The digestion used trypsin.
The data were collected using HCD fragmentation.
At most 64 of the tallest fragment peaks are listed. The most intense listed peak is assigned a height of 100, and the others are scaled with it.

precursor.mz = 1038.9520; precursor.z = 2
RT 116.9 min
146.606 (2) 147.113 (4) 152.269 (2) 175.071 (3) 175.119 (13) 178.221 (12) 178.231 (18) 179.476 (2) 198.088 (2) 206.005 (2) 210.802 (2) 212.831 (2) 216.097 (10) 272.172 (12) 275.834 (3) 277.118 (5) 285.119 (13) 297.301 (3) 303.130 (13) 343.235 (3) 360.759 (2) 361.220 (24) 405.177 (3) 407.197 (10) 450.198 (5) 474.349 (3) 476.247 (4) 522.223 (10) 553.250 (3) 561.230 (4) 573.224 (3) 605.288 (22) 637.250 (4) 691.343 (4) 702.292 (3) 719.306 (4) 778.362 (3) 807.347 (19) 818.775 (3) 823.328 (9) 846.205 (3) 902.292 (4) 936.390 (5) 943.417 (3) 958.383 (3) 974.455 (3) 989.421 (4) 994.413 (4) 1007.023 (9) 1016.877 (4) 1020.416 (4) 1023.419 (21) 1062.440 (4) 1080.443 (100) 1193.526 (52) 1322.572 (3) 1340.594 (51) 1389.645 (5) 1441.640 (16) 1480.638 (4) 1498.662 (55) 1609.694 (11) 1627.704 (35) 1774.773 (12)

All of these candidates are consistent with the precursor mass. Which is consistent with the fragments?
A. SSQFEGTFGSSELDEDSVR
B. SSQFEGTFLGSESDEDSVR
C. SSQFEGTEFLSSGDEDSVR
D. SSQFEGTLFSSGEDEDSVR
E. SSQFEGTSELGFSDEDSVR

B.

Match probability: 0.99
Matched peaks: 175.119 y1 | 361.220 y3 | 476.247 y4 | 605.288 y5 | 807.347 y7 | 936.390 y8 | 1023.419 y9 | 1080.443 y10 | 1193.526 y11 | 1340.594 y12 | 1441.640 y13 | 1498.662 y14 | 1627.704 y15 | 1774.773 y16 | 175.071 b2 | 303.130 b3 | 450.198 b4 | 1062.440 y10-18 | 1322.572 y12-18 | 1609.694 y15-18 | 285.119 b3-18 | 561.230 b5-18 | 198.088 int(SQ-18) | 216.097 int(SQ) | 277.118 int(FE) | 405.177 int(QFE)